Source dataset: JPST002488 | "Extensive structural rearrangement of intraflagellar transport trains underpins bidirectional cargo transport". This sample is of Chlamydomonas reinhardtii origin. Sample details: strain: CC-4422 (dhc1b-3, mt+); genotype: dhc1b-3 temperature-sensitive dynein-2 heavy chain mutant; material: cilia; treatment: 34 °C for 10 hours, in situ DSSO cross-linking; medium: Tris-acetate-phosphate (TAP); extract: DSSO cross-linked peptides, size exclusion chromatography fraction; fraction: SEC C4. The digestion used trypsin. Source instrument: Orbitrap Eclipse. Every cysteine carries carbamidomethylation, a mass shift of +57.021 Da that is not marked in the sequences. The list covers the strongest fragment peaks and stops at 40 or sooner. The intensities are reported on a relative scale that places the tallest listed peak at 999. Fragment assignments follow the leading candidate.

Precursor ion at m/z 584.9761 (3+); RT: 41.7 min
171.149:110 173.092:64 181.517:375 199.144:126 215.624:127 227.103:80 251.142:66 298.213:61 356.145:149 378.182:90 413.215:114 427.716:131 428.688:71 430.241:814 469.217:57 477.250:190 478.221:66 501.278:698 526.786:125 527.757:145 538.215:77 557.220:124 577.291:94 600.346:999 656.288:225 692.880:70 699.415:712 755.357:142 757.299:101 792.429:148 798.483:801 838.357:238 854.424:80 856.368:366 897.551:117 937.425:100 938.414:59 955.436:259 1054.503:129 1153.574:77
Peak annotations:
171.149  int VV-CO
173.092  a2
199.144  int VV
215.624  y4^2
227.103  int PE
251.142  y5^2
298.213  int VVV
356.145  int PEE
413.215  y4-NH3
430.241  y4
501.278  y5
538.215  b5-H2O
557.220  int PEESN
600.346  y6
656.288  int PEESNV
699.415  y7
757.299  b7
798.483  y8
838.357  b8-H2O
856.368  b8
897.551  y9
937.425  b9-H2O
938.414  b9-NH3
955.436  b9
1054.503  b10
1153.574  b11
Shortlist:
1. EAPEESNVVVVVAPASR | 90%
Mods: none
Theoretical neutral mass: 1751.9054 Da
Protein's organism: Chlamydomonas reinhardtii